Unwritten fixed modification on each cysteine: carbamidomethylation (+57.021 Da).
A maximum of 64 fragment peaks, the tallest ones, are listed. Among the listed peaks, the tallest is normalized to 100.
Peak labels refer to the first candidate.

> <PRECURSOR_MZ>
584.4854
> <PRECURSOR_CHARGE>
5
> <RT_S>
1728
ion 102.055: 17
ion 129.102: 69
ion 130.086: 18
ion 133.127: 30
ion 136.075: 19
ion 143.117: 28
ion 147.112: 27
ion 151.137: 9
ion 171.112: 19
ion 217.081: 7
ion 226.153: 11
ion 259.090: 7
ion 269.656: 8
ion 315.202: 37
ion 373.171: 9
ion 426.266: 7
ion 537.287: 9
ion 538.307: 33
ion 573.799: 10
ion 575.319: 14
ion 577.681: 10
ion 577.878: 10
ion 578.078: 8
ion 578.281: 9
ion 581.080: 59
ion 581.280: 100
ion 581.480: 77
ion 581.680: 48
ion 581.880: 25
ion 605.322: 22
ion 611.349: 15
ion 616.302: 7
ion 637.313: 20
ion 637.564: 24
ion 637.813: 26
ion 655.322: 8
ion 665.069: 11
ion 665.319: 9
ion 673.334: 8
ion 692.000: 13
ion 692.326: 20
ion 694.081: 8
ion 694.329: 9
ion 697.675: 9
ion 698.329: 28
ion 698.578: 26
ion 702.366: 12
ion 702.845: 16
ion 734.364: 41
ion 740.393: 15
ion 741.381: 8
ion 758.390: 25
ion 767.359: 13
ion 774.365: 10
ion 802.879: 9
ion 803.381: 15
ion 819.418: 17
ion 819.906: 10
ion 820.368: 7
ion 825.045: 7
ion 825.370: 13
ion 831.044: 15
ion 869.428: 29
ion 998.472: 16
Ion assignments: 102.055 [imm. E]; 129.102 [y1-H2O]; 130.086 [y1-NH3]; 147.112 [y1]; 315.202 [y3]; 373.171 [b3]; 573.799 [y10²⁺]; 581.080 [parent-NH3⁵⁺]; 581.280 [parent-NH3⁵⁺ isotope]; 581.480 [parent-NH3⁵⁺ 2nd isotope]; 581.680 [parent-NH3⁵⁺ 3rd isotope]; 611.349 [y6-H2O]; 694.329 [y12-NH3²⁺]; 697.675 [y18³⁺]; 702.845 [y12²⁺]; 740.393 [y7-H2O]; 741.381 [y7-NH3]; 767.359 [y13²⁺]; 774.365 [y20³⁺]; 802.879 [y14²⁺]; 803.381 [y14²⁺ isotope]; 831.044 [b21³⁺]
Assignment: KDEPKTEQTEKAEEETRMENSLPAK (99%)
Modified residues: none | Monoisotopic mass: 2917.3975 Da | Mass error: -2.4 ppm | Share of listed intensity explained: 47% | Backbone bonds with an ion: 10 of 24 | Protein match: GRB10-interacting GYF protein 2 (GIGYF2, Q6Y7W6) | Order not fixed by the main ion series: K1-E3, P4-K5, T6-E7, Q8-K11, T16-S21, P23-A24

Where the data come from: The sample derives from Homo sapiens. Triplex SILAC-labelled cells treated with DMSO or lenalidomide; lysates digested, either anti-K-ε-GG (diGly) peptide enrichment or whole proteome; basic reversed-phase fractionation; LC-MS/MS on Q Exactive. Sample details: extract: whole proteome; method: triplex SILAC (light/medium/heavy), basic reversed-phase fractionation, Q Exactive; silac mix: light lenalidomide 1 uM, medium lenalidomide 10 uM, heavy DMSO; fraction: 06. The digestion used trypsin. Dissociation method: HCD.